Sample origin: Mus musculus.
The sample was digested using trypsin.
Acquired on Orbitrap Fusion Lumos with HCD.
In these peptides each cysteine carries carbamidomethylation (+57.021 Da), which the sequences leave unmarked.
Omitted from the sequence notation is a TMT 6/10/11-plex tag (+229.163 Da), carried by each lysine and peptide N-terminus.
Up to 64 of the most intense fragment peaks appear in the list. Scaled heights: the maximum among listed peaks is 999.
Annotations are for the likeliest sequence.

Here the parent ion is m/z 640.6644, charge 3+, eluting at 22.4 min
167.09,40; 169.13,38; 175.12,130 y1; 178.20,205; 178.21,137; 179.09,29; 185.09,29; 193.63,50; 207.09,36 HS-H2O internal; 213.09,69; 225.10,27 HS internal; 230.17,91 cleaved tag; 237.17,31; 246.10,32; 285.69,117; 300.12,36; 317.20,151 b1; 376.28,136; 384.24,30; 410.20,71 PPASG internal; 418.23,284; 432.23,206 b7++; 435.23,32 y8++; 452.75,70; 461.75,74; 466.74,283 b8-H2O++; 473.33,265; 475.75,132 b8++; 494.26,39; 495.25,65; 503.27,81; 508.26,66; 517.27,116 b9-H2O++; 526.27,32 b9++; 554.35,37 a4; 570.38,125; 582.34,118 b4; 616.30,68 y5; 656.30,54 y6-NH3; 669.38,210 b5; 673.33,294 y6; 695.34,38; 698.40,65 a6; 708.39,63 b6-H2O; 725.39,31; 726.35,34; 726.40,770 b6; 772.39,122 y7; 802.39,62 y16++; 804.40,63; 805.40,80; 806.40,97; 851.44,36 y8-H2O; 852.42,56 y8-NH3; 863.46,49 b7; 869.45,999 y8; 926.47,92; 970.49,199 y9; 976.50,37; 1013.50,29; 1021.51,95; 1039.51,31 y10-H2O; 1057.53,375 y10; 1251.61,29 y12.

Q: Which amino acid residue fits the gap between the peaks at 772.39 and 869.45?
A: The residue matching the gap of 97.06 is proline (P), residue mass 97.05.

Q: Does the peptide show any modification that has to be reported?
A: No.

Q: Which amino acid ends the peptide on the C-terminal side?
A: Arginine (R).

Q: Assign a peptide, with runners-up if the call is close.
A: SPPASGHSTPVGPTQDR
Certainty: secure, 99%

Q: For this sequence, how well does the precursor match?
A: By calculation the m/z is 640.6639, which means an error of +0.7 ppm.

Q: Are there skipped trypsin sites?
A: None present.